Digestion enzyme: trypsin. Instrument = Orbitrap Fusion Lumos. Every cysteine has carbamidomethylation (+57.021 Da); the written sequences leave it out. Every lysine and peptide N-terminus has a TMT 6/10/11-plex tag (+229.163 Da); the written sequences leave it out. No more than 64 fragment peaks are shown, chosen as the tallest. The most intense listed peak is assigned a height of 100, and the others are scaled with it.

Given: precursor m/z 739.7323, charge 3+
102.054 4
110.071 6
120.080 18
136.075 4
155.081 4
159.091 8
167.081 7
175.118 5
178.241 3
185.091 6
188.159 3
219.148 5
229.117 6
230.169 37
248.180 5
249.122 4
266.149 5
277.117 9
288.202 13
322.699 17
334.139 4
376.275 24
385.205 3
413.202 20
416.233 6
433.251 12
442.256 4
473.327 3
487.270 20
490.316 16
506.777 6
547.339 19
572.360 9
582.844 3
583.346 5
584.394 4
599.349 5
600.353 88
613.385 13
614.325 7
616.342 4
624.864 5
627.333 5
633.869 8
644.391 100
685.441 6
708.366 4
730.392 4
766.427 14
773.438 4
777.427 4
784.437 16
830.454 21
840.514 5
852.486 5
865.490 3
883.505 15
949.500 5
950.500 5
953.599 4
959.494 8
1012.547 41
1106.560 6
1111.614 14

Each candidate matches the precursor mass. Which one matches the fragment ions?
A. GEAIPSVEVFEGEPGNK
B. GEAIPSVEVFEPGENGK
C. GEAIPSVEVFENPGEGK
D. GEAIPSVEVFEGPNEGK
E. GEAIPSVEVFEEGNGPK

Option A, GEAIPSVEVFEGEPGNK.

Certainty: 99%
Annotated peaks:
  376.275 y1
  490.316 y2
  547.339 y3
  644.391 y4
  322.699 y4²⁺
  773.438 y5
  830.454 y6
  959.494 y7
  1106.560 y8
  416.233 b2
  487.270 b3
  600.353 b4
  784.437 b6
  883.505 b7
  1012.547 b8
  1111.614 b9
  708.366 y11-H2O²⁺
  766.427 b6-H2O
  865.490 b7-H2O
  572.360 a4
  155.081 internal-PG
  167.081 internal-PS-H2O
  185.091 internal-PS
  229.117 internal-VE
  249.122 internal-FE-CO
  277.117 internal-FE
  334.139 internal-FEG
  413.202 internal-PSVE
  102.054 E immonium
  120.080 F immonium
  230.169 tag ion